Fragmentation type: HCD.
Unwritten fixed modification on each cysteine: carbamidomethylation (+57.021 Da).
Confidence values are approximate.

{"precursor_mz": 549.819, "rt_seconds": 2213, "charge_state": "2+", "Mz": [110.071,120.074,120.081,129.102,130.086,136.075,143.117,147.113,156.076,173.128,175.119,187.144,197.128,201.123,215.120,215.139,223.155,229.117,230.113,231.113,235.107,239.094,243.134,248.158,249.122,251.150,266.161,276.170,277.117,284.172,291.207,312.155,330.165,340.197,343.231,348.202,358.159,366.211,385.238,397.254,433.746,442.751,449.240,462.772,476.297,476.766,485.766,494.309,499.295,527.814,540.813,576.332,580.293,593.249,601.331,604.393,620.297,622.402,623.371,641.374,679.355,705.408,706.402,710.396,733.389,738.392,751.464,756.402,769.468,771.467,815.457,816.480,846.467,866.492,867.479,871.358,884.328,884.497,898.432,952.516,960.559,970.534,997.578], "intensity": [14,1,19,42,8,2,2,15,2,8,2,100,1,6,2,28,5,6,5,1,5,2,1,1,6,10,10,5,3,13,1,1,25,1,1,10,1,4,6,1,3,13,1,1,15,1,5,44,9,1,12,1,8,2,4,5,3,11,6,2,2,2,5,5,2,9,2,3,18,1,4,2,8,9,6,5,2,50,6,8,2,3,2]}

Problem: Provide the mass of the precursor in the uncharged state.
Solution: 1097.623 Da, i.e. (m/z − 1.00728) × 2.

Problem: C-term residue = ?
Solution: K, lysine.

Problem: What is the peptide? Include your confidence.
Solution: TLDFKPLHK
Estimated confidence: 99%

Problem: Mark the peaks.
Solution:
immonium H	110.07
immonium F	120.08
y1-H2O	129.10
y1-NH3	130.09
y1	147.11
a2	187.14
b2-H2O	197.13
int(LD-CO)	201.12
b2	215.14
int(LH-CO)	223.16
int(LD)	229.12
int(LH)	251.15
y2-H2O	266.16
int(FK)	276.17
y2	284.17
b3-H2O	312.16
b3	330.17
int(PLH)	348.20
y6^2+	385.24
y3	397.25
y7-H2O^2+	433.75
y7^2+	442.75
y4-H2O	476.30
b8^2+	476.77
y4	494.31
y8^2+	499.30
precursor-H2O^2+	540.81
y5	622.40
y6	769.47
b7	815.46
y7-H2O	866.49
y7-NH3	867.48
y7	884.50
b8	952.52
y8	997.58